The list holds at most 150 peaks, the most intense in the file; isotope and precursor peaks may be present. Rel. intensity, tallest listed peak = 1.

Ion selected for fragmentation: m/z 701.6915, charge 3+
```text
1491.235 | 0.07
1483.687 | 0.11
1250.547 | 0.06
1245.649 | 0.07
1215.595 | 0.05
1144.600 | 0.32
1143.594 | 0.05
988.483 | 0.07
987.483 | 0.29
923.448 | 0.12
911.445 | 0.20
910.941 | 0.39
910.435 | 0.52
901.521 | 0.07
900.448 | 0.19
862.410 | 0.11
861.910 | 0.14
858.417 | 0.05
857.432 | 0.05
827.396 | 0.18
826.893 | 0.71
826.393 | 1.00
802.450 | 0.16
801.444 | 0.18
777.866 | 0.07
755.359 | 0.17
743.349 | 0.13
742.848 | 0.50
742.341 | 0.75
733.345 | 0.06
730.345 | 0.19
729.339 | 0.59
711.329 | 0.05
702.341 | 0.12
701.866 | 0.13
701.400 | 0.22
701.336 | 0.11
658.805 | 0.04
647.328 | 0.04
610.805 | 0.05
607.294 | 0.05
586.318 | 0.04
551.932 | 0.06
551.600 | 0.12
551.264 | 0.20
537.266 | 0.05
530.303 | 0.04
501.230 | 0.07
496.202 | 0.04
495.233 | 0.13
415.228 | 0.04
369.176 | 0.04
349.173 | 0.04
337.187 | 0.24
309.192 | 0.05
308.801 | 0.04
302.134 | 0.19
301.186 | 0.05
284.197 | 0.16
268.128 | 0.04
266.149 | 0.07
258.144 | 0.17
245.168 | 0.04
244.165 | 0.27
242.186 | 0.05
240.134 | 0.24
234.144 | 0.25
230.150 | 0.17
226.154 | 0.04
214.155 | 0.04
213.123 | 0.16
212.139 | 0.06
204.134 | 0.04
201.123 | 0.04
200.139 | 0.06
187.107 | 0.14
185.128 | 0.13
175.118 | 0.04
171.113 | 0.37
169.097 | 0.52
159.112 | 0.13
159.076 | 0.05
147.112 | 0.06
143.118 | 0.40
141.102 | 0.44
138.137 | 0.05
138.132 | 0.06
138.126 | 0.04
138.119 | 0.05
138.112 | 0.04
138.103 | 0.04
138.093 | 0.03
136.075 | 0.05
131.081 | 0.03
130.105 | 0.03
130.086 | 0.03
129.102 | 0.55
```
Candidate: AVIPAPAPAAEEEKPPADDSK
Probability correct: 99%
Alternatives: none
Modified residues: none | Chemical formula: C92H147N23O33 | Theoretical neutral mass: 2102.0532 Da | Backbone bonds with an ion: 11 of 20 | Protein's organism: Triticum aestivum | Order not fixed by the main ion series: A1-V2, P8-E13, P15-D18
Fragment assignments: y16++ at 826.393 | y14++ at 742.341 | y16++ 13C at 826.893 | y7 at 729.339 | y1-H2O at 129.102 | int(PA) at 169.097 | y18++ at 910.435 | y14++ 13C at 742.848 | int(PA-CO) at 141.102 | a2 at 143.118 | y18++ 13C at 910.941 | b2 at 171.113 | y2 at 234.144 | int(APA) at 240.134 | int(PAPA) at 337.187 | y18++ 13C2 at 911.445 | y7 13C at 730.345 | y16++ 13C2 at 827.396 | int(EK-CO) at 230.150 | int(EK) at 258.144 | b3 at 284.197 | y17++ at 861.910 | y14++ 13C2 at 743.349 | y14 at 1483.687 | y17++ 13C at 862.410 | y15++ at 777.866 | int(PAP) at 266.149 | y1 at 147.112 | y14-H2O++ at 733.345 | y8 at 857.432 | y18+++ at 607.294 | int(PAPAAE) at 537.266 | y7-H2O at 711.329 | y3 at 349.173 | int(PAAE) at 369.176 | int(PPADD) at 496.202 | int(KP) at 226.154 | y1-NH3 at 130.086 | y1-H2O 13C at 130.105

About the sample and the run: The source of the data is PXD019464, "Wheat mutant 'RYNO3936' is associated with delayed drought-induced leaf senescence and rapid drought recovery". The analysed material came from Triticum aestivum. Conditions of this sample: material: leaf. Proteins were cut into peptides with trypsin. Measured on Orbitrap Fusion.